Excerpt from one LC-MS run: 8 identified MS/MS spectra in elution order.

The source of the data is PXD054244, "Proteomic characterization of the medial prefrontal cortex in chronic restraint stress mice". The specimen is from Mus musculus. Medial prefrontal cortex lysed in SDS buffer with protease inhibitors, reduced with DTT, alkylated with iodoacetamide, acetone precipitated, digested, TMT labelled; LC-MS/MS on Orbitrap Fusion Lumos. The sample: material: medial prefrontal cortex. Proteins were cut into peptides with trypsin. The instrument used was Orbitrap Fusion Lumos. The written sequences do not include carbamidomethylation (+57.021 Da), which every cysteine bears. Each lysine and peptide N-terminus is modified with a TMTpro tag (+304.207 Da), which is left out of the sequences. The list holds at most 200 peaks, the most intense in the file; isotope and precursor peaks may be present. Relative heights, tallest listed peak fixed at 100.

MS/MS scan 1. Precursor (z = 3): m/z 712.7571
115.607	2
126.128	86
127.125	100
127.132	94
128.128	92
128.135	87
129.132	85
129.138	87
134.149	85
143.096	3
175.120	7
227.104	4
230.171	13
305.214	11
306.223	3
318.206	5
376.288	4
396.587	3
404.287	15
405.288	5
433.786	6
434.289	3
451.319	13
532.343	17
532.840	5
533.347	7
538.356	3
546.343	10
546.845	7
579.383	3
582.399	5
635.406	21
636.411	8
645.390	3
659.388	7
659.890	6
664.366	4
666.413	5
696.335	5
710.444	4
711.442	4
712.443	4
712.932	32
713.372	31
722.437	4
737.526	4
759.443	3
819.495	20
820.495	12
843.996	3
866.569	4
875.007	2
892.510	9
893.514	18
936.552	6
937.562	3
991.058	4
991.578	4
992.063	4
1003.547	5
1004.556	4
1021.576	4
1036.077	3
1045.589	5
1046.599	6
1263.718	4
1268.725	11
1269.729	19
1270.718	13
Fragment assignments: y(1) +K at 451.319 | y(2) +S at 538.356 | y(3) +P at 635.406 | y(3)++ at 318.206 | y(4) +S at 722.437 | y(5) +P at 819.495 | y(7) +PE at 1045.589 | b(1) +K at 737.526 | b(2) +E at 866.569 | b(2)++ at 433.786 | b(4)++ +PQ at 546.343 | b(6)++ +PE at 659.388 | whole tag at 305.214 | reporter at 126.128 | reporter at 127.125 | reporter at 127.132 | reporter at 128.128 | reporter at 128.135 | reporter at 129.132 | reporter at 129.138 | reporter at 134.149 | b(2)++ M+1 at 434.289 | b(4)++ M+1 at 546.845 | y(3) M+1 at 636.411 | b(6)++ M+1 at 659.890 | y(5) M+1 at 820.495 | y(7) M+1 at 1046.599
Potential peptides:
1. KEPQPEPSPSK, 0.99

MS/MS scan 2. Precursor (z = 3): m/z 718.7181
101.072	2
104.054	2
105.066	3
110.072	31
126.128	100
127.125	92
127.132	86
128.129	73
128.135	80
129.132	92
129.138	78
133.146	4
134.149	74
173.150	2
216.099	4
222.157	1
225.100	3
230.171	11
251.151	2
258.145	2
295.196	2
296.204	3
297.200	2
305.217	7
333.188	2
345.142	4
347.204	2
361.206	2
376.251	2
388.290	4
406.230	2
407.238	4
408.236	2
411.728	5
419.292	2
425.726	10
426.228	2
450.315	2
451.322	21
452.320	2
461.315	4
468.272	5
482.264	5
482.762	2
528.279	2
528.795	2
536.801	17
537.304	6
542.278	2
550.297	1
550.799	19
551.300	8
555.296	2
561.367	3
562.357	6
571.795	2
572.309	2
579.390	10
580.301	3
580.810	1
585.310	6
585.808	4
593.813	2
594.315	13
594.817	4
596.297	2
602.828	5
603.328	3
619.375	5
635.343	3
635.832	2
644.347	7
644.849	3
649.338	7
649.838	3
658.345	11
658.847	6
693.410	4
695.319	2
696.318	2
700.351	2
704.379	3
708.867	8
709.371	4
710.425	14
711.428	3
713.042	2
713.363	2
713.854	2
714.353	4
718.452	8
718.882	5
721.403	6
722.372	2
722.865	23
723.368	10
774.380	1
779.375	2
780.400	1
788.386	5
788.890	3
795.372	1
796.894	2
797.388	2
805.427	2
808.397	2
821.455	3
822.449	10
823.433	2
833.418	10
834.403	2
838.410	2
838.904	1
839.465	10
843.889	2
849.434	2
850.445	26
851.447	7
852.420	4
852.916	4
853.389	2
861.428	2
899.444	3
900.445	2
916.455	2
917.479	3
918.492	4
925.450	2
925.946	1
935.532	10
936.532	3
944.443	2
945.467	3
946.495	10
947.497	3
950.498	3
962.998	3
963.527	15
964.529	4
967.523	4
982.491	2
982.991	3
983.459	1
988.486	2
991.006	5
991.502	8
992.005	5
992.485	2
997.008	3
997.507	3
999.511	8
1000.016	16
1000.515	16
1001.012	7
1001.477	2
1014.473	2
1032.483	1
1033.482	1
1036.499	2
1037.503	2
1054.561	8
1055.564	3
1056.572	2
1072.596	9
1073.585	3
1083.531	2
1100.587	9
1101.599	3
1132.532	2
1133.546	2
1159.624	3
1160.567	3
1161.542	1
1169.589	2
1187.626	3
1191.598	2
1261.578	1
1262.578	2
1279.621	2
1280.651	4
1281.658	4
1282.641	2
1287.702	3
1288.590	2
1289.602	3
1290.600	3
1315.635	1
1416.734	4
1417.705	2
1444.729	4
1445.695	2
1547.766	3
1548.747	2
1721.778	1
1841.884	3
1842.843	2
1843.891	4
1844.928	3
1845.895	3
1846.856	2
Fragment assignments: y(1) +K at 451.322 | y(2) +Q at 579.390 | y(3) +M at 710.425 | y(4) +E at 839.465 | y(5) +Q at 967.523 | y(6) +S at 1054.561 | b(1) +R at 461.315 | b(3) +ME at 721.403 | b(3)++ at 361.206 | b(4) +E at 850.445 | b(4)++ at 425.726 | b(5) +L at 963.527 | b(5)++ at 482.264 | b(6) +H at 1100.587 | b(6)++ at 550.799 | b(7) +S at 1187.626 | b(7)++ at 594.315 | b(8)++ +Q at 658.345 | b(9) +E at 1444.729 | b(9)++ at 722.865 | b(10)++ +M at 788.386 | b(11)++ +Q at 852.420 | y(2)-H2O at 561.367 | y(2)-NH3 at 562.357 | y(3)-NH3++ at 347.204 | y(4)-H2O at 821.455 | y(4)-NH3 at 822.449 | y(4)-NH3++ at 411.728 | y(5)-NH3 at 950.498 | y(8)-NH3++ at 644.347 | y(9)-NH3 at 1416.734 | y(9)-NH3++ at 708.867 | y(11)-H2O++ at 838.410 | b(3)-NH3 at 704.379 | b(4)-NH3 at 833.418 | b(5)-NH3 at 946.495 | b(6)-NH3++ at 542.278 | b(7)-H2O++ at 585.310 | b(8)-H2O++ at 649.338 | b(9)-H2O++ at 713.854 | b(9)-NH3++ at 714.353 | b(10)-H2O++ at 779.375 | a(3) at 693.410 | a(5) at 935.532 | a(6) at 1072.596 | a(7) at 1159.624 | p-NH3+++ at 713.042 | internal SQ at 216.099 | internal HS at 225.100 | internal LH at 251.151 | internal SQE at 345.142 | immonium Q at 101.072 | immonium M at 104.054 | immonium H at 110.072 | whole tag at 305.217 | reporter at 126.128 | reporter at 127.125 | reporter at 127.132 | reporter at 128.129 | reporter at 128.135 | reporter at 129.132 | reporter at 129.138 | reporter at 133.146 | reporter at 134.149 | b(4)++ M+1 at 426.228 | b(5)++ M+1 at 482.762 | b(6)++ M+1 at 551.300 | b(7)-H2O++ M+1 at 585.808 | b(7)++ M+1 at 594.817 | y(8)-NH3++ M+1 at 644.849 | b(8)-H2O++ M+1 at 649.838 | b(8)++ M+1 at 658.847 | y(9)-NH3++ M+1 at 709.371 | y(3) M+1 at 711.428 | b(9)++ M+1 at 723.368 | b(10)++ M+1 at 788.890 | b(4) M+1 at 851.447 | b(11)++ M+1 at 852.916 | a(5) M+1 at 936.532 | b(5)-NH3 M+1 at 947.497 | b(5) M+1 at 964.529 | y(6) M+1 at 1055.564 | y(6) M+2 at 1056.572 | b(6) M+1 at 1101.599
Potential peptides:
1. RMEELHSQEMQK, 0.99

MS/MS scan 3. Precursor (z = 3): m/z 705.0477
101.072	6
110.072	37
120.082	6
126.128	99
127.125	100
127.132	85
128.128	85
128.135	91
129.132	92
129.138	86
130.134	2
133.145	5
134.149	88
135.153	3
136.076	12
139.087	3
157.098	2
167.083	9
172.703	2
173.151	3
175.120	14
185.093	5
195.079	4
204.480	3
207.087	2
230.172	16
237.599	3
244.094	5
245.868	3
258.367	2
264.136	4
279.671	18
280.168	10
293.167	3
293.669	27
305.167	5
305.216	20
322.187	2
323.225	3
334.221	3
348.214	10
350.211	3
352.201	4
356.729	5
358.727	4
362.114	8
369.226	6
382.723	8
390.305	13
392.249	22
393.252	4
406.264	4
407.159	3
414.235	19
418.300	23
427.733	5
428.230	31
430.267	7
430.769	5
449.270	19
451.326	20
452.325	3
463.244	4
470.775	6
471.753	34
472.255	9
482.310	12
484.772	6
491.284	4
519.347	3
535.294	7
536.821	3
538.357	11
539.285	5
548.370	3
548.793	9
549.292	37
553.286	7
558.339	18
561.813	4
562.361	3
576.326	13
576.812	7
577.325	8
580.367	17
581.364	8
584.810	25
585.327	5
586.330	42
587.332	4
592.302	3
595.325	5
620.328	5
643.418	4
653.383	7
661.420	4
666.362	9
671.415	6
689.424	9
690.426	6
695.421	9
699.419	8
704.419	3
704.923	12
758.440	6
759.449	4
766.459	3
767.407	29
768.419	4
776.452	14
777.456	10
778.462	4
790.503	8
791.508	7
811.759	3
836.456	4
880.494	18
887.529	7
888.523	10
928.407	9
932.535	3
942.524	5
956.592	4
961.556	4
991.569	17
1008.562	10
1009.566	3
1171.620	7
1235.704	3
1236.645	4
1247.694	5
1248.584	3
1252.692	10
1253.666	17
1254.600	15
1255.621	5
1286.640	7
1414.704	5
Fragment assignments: y(1) +R at 175.120 | y(2) +F at 322.187 | y(5) +SSV at 595.325 | y(6) +A at 666.362 | y(7) +T at 767.407 | y(8) +I at 880.494 | y(9) +Q at 1008.562 | y(10) +Y at 1171.620 | y(11) +D at 1286.640 | y(12) +Q at 1414.704 | b(1) +S at 392.249 | b(2) +G at 449.270 | b(3) +H at 586.330 | b(3)++ at 293.669 | b(4) +I at 699.419 | b(4)++ at 350.211 | b(6)++ +QD at 471.753 | b(7)++ +Y at 553.286 | y(2)-NH3 at 305.167 | b(6)-NH3++ at 463.244 | a(3) at 558.339 | a(4) at 671.415 | internal QDY at 407.159 | internal QITA at 414.235 | immonium Q at 101.072 | immonium H at 110.072 | immonium F at 120.082 | immonium Y at 136.076 | whole tag at 305.216 | reporter at 126.128 | reporter at 127.125 | reporter at 127.132 | reporter at 128.128 | reporter at 128.135 | reporter at 129.132 | reporter at 129.138 | reporter at 130.134 | reporter at 133.145 | reporter at 134.149 | reporter at 135.153 | b(1) M+1 at 393.252 | b(6)++ M+1 at 472.255 | b(3) M+1 at 587.332 | y(9) M+1 at 1009.566
Potential peptides:
1. SGHIQDYQITASSVFR, 0.90

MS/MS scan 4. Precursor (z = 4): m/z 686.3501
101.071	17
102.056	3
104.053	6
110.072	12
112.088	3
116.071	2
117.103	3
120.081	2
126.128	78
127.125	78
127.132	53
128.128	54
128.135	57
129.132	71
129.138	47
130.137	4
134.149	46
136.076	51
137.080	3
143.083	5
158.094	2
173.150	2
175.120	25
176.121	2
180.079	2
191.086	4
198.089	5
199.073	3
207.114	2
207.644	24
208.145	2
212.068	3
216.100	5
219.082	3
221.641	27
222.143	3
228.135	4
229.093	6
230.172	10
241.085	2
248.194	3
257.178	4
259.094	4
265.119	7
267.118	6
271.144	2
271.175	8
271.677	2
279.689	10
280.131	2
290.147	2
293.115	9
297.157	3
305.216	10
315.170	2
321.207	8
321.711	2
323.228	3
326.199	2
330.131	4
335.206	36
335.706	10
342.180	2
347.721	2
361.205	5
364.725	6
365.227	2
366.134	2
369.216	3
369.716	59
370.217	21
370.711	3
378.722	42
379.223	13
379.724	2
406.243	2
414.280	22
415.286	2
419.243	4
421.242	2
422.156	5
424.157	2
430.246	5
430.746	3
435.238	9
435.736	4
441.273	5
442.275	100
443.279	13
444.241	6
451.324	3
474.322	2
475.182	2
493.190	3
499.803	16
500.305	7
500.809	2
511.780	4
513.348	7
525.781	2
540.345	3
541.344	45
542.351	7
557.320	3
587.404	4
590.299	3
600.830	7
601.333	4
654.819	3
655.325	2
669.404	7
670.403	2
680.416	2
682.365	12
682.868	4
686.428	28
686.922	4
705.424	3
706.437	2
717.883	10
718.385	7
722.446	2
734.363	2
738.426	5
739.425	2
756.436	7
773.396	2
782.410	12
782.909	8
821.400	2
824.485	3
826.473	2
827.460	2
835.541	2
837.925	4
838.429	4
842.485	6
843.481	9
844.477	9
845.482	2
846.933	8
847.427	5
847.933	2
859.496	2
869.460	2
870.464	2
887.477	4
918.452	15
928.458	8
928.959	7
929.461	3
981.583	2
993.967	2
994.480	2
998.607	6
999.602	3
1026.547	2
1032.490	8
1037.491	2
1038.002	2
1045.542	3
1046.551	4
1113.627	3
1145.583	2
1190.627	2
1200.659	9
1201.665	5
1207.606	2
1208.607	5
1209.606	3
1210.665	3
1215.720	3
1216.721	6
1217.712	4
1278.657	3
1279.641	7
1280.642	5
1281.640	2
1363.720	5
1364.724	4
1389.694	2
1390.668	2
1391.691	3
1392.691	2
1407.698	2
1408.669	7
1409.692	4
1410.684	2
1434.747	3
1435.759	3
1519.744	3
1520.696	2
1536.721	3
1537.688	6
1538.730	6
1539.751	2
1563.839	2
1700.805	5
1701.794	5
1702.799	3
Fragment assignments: y(1) +R at 175.120 | y(2) +D at 290.147 | y(3) +K at 722.446 | y(4) +L at 835.541 | y(5) +Y at 998.607 | y(5)++ at 499.803 | y(6) +D at 1113.627 | y(6)++ at 557.320 | y(7) +S at 1200.659 | y(7)++ at 600.830 | y(8) +Y at 1363.720 | y(8)++ at 682.365 | y(9) +A at 1434.747 | y(9)++ at 717.883 | y(10)++ +E at 782.410 | y(11)++ +E at 846.933 | y(12)++ +Y at 928.458 | y(14)++ +SM at 1037.491 | b(1) +H at 442.275 | b(1)++ at 221.641 | b(2) +V at 541.344 | b(2)++ at 271.175 | b(3) +Q at 669.404 | b(3)++ at 335.206 | b(4) +S at 756.436 | b(4)++ at 378.722 | b(5) +M at 887.477 | b(5)++ at 444.241 | b(7)++ +YE at 590.299 | b(8)++ +E at 654.819 | y(1)-NH3 at 158.094 | y(3)-NH3 at 705.424 | y(5)-NH3 at 981.583 | y(10)-H2O++ at 773.396 | y(11)-H2O++ at 837.925 | b(3)-H2O++ at 326.199 | b(4)-H2O at 738.426 | b(4)-H2O++ at 369.716 | b(5)-H2O at 869.460 | b(5)-H2O++ at 435.238 | a(1) at 414.280 | a(2) at 513.348 | internal SM-CO at 191.086 | internal QS-H2O at 198.089 | internal QS at 216.100 | internal SM at 219.082 | internal VQ at 228.135 | internal EE-H2O at 241.085 | internal EE at 259.094 | internal YE-CO at 265.119 | internal YE at 293.115 | internal VQS-H2O at 297.157 | internal VQS at 315.170 | internal EEA at 330.131 | internal YSD at 366.134 | internal YEE at 422.156 | internal MYE at 424.157 | internal DYLK at 824.485 | immonium Q at 101.071 | immonium E at 102.056 | immonium M at 104.053 | immonium H at 110.072 | immonium R-NH3 at 112.088 | immonium Y at 136.076 | whole tag at 305.216 | reporter at 126.128 | reporter at 127.125 | reporter at 127.132 | reporter at 128.128 | reporter at 128.135 | reporter at 129.132 | reporter at 129.138 | reporter at 130.137 | reporter at 134.149 | immonium Y M+1 at 137.080 | y(1) M+1 at 176.121 | b(1)++ M+1 at 222.143 | b(2)++ M+1 at 271.677 | b(3)++ M+1 at 335.706 | b(4)-H2O++ M+1 at 370.217 | b(4)++ M+1 at 379.223 | b(4)++ M+2 at 379.724 | a(1) M+1 at 415.286 | b(5)-H2O++ M+1 at 435.736 | b(1) M+1 at 443.279 | y(5)++ M+1 at 500.305 | y(5)++ M+2 at 500.809 | b(2) M+1 at 542.351 | y(7)++ M+1 at 601.333 | b(8)++ M+1 at 655.325 | b(3) M+1 at 670.403 | y(8)++ M+1 at 682.868 | y(9)++ M+1 at 718.385 | b(4)-H2O M+1 at 739.425 | y(10)++ M+1 at 782.909 | y(11)-H2O++ M+1 at 838.429 | y(11)++ M+1 at 847.427 | y(11)++ M+2 at 847.933 | b(5)-H2O M+1 at 870.464 | y(12)++ M+1 at 928.959 | y(12)++ M+2 at 929.461 | y(5) M+1 at 999.602 | y(14)++ M+1 at 1038.002 | y(7) M+1 at 1201.665 | y(8) M+1 at 1364.724 | y(9) M+1 at 1435.759
Potential peptides:
1. HVQSMYEEAYSDYLKDR, 0.99

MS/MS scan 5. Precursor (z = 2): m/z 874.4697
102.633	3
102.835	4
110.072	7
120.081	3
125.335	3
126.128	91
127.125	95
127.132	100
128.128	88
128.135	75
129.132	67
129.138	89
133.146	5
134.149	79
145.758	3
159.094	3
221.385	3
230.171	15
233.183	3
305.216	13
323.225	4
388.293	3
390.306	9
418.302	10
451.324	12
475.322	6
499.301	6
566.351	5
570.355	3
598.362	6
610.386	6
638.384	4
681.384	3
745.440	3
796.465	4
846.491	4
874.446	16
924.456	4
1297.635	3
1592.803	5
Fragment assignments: y(1) +K at 451.324 | y(2) +D at 566.351 | y(3) +D at 681.384 | y(5) +NE at 924.456 | b(1) +I at 418.302 | b(2) +G at 475.322 | b(3) +Y at 638.384 | a(1) at 390.306 | a(3) at 610.386 | immonium W at 159.094 | whole tag at 305.216 | reporter at 126.128 | reporter at 127.125 | reporter at 127.132 | reporter at 128.128 | reporter at 128.135 | reporter at 129.132 | reporter at 129.138 | reporter at 133.146 | reporter at 134.149
Potential peptides:
1. IGYWNEDDK, 0.90

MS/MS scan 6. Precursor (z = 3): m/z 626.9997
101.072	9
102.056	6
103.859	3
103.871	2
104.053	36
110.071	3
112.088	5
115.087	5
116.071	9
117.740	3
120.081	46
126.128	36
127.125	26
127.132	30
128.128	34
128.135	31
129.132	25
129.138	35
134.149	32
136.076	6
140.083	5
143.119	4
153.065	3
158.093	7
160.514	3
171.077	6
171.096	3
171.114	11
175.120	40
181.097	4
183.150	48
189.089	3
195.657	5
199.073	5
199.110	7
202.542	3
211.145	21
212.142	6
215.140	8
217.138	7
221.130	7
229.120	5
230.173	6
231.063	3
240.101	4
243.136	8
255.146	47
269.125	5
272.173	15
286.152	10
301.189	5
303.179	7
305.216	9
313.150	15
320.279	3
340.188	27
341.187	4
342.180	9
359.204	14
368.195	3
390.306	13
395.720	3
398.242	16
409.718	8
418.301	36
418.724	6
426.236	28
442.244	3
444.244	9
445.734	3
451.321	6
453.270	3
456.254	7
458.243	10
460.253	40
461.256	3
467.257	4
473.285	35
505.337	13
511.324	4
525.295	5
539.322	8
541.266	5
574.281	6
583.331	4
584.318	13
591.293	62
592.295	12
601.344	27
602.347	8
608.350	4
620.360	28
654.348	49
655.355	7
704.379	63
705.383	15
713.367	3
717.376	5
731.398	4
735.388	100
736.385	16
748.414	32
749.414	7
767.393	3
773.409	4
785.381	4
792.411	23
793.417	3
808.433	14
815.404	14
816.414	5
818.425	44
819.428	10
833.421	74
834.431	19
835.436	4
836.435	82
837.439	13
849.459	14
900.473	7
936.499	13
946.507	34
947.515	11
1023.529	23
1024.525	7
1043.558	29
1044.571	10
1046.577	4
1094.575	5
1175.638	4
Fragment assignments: y(1) +R at 175.120 | y(2) +P at 272.173 | y(3) +S at 359.204 | y(4) +T at 460.253 | y(5) +M at 591.293 | y(6) +I at 704.379 | y(7) +E at 833.421 | y(8) +L at 946.507 | y(9) +P at 1043.558 | b(1) +I at 418.301 | b(2) +S at 505.337 | b(3) +D at 620.360 | b(4) +D at 735.388 | b(5) +T at 836.435 | b(7) +PL at 1046.577 | y(1)-NH3 at 158.093 | y(2)-NH3 at 255.146 | y(3)-NH3 at 342.180 | y(4)-H2O at 442.244 | y(7)-H2O at 815.404 | b(4)-H2O at 717.376 | b(5)-H2O at 818.425 | a(1) at 390.306 | internal TS-H2O at 171.077 | internal TP-CO at 171.114 | internal TP-H2O at 181.097 | internal PL-CO at 183.150 | internal TS at 189.089 | internal TP at 199.110 | internal PL at 211.145 | internal LE-CO at 215.140 | internal DD at 231.063 | internal LE at 243.136 | internal PLE at 340.188 | internal PLEI at 453.270 | internal PLEIM at 584.318 | immonium E at 102.056 | immonium M at 104.053 | immonium R-NH3 at 112.088 | whole tag at 305.216 | reporter at 126.128 | reporter at 127.125 | reporter at 127.132 | reporter at 128.128 | reporter at 128.135 | reporter at 129.132 | reporter at 129.138 | reporter at 134.149 | y(4) M+1 at 461.256 | y(5) M+1 at 592.295 | y(6) M+1 at 705.383 | b(4) M+1 at 736.385 | y(7)-H2O M+1 at 816.414 | b(5)-H2O M+1 at 819.428 | y(7) M+1 at 834.431 | y(7) M+2 at 835.436 | b(5) M+1 at 837.439 | y(8) M+1 at 947.515
Potential peptides:
1. ISDDTPLEIMTSPR, 0.99

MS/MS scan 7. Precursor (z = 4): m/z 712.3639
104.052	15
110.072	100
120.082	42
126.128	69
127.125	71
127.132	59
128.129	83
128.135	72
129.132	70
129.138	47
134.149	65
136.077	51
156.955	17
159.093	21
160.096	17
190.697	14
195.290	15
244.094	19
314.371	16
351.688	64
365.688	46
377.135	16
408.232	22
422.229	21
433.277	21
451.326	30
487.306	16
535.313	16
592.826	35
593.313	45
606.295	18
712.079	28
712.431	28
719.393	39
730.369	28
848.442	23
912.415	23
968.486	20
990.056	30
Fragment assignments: y(5) at 606.295 | y(6) +L at 719.393 | y(7) +E at 848.442 | b(1) +Q at 433.277 | b(2) +C at 593.313 | b(3) +H at 730.369 | b(3)++ at 365.688 | b(4)++ +L at 422.229 | b(6)++ +LL at 535.313 | b(7)++ +D at 592.826 | y(6)-NH3++ at 351.688 | y(8)-NH3 at 968.486 | immonium H at 110.072 | immonium F at 120.082 | reporter at 126.128 | reporter at 127.125 | reporter at 127.132 | reporter at 128.129 | reporter at 128.135 | reporter at 129.132 | reporter at 129.138 | reporter at 134.149
Potential peptides:
1. QCHLLLDVFNSTEHELTVCAR, 0.90

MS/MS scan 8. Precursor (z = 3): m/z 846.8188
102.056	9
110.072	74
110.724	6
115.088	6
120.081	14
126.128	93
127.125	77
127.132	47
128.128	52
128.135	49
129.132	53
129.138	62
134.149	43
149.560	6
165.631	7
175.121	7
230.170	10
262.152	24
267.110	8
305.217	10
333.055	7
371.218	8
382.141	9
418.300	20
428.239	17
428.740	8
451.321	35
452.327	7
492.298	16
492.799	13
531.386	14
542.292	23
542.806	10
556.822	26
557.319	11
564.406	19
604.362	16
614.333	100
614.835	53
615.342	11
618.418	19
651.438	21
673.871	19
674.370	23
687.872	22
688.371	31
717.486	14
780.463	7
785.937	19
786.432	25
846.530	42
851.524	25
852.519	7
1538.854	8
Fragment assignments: y(1) +K at 451.321 | y(2) +L at 564.406 | y(3) +S at 651.438 | y(5) +AE at 851.524 | b(1) +L at 418.300 | b(2) +L at 531.386 | b(3) +S at 618.418 | b(4) +V at 717.486 | b(6)++ +EH at 492.298 | b(7)++ +E at 556.822 | b(8)++ +D at 614.333 | b(9)++ +F at 687.872 | b(11)-H2O++ at 785.937 | internal EH at 267.110 | immonium E at 102.056 | immonium H at 110.072 | immonium F at 120.081 | whole tag at 305.217 | reporter at 126.128 | reporter at 127.125 | reporter at 127.132 | reporter at 128.128 | reporter at 128.135 | reporter at 129.132 | reporter at 129.138 | reporter at 134.149 | y(1) M+1 at 452.327 | b(6)++ M+1 at 492.799 | b(7)++ M+1 at 557.319 | b(8)++ M+1 at 614.835 | b(8)++ M+2 at 615.342 | b(9)++ M+1 at 688.371 | b(11)-H2O++ M+1 at 786.432
Potential peptides:
1. LLSVEHEDFLTVAESLK, 0.99